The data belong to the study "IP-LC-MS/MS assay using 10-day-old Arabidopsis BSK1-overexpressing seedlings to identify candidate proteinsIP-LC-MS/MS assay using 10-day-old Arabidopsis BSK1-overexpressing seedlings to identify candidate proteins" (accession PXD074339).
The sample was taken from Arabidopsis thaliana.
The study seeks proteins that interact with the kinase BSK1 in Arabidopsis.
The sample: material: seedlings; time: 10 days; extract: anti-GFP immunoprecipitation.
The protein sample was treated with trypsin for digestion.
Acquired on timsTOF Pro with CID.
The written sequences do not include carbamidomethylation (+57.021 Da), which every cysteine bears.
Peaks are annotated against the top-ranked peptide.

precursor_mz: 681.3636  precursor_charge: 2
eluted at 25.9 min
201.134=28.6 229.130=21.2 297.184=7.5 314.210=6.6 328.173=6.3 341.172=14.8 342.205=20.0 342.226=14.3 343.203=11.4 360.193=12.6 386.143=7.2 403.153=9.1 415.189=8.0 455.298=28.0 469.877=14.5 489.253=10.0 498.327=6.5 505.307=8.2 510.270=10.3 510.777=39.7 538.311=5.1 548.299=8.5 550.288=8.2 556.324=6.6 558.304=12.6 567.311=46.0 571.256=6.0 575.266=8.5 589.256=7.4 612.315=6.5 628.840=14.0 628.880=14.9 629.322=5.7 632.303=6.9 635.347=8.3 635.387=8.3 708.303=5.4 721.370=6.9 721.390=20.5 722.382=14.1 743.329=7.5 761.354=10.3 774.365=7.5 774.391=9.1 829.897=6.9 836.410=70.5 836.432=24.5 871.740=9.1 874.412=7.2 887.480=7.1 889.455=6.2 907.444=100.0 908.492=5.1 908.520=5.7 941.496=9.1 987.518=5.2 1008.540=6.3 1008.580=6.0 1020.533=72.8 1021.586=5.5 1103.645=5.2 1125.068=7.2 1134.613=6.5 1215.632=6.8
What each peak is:
* 505.307 = y4+
* 721.370 = y6+
* 836.410 = y7+
* 907.444 = y8+
* 1020.533 = y9+
* 510.777 = y9++
* 567.311 = y10++
* 342.205 = b3+
* 455.298 = b4+
* 1215.632 = b11+
* 558.304 = y10-H2O++
* 314.210 = a3+
* 403.153 = internal-ADSE
Call: DILLADSEKETK
Match probability: 0.99
Formula: C58H100N14O23
Calculated monoisotopic mass: 1360.7086 Da
Intensity explained: 47%
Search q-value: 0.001
Residues whose order the peaks leave open: D1-I2, S7-E8, K9-T11